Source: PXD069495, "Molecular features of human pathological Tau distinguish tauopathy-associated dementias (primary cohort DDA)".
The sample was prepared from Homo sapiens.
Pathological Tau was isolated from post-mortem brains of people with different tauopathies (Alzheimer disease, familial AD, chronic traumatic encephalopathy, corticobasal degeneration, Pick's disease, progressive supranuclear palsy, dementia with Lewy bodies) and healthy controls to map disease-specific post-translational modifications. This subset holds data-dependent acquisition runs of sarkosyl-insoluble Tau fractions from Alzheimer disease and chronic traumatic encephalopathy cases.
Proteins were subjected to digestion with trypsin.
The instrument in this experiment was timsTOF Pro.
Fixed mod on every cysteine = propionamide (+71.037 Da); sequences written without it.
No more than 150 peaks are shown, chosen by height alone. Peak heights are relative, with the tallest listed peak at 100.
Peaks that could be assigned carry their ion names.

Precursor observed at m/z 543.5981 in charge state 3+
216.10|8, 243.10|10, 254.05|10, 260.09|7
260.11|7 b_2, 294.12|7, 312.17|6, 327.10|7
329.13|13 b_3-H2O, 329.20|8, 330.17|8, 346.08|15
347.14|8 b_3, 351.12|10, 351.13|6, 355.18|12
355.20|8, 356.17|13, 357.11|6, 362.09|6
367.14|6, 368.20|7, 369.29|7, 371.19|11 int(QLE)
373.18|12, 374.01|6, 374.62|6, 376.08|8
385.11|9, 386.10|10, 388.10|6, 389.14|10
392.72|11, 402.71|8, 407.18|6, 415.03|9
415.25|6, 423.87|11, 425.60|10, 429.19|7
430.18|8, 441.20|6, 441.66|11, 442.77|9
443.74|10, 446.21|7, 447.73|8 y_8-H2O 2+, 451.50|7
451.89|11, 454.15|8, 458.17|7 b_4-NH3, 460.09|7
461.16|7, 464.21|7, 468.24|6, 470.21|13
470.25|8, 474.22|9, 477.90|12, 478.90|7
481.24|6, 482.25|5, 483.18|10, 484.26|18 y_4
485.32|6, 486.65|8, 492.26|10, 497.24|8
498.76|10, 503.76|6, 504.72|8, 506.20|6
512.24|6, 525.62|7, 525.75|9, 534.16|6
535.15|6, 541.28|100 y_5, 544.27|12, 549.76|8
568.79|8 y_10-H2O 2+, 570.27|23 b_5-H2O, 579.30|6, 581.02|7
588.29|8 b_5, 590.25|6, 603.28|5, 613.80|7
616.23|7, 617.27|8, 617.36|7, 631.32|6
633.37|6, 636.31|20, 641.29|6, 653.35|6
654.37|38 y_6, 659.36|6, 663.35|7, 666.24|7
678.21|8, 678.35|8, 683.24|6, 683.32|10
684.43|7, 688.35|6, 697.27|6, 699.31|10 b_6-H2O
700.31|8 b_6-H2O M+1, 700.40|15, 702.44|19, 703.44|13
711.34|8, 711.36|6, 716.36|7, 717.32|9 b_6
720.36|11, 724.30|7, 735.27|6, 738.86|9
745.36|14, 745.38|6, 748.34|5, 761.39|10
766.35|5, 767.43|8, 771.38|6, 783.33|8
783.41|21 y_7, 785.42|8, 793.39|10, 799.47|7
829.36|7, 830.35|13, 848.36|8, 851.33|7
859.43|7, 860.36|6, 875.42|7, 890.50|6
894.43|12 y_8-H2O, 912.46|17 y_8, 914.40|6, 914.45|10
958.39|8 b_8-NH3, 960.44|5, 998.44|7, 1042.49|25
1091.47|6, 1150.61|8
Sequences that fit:
  QMSQLEEELGTAHR | 99%
Mods: none
Cleavages seen: 8 of 13
Protein match: Liprin-alpha-3 (PPFIA3, O75145)
Protein's organism: Homo sapiens
Observed mass: 1627.772 Da